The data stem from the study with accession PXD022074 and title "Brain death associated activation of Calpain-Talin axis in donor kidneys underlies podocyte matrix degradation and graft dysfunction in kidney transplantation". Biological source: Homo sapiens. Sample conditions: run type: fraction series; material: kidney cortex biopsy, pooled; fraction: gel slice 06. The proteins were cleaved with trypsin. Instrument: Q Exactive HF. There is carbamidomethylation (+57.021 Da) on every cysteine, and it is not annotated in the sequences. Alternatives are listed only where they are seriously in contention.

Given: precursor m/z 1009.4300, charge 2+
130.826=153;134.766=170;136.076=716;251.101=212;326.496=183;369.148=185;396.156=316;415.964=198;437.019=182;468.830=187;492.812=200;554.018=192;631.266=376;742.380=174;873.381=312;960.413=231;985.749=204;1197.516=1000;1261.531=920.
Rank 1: YSYLTEPGM(+15.99)SPQSPCER [0.90]
Molecular formula: C85H128N22O31S2 | Calculated mass: 2016.8557 Da | Intensity explained: 67% | Cleavages seen: 4 of 16 | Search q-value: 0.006 | Neutral mass: 2016.845 Da | Residues the ladder does not order: Y1-S2, Y3-E6, P7-M9, P11-R17
Identified fragments: 1197.516 (y11-CH4SO) | 1261.531 (y11) | 136.076 (Imm-Y) | 631.266 (y11^2) | 396.156 (b3-H2O) | 873.381 (y7) | 960.413 (y8) | 251.101 (b2)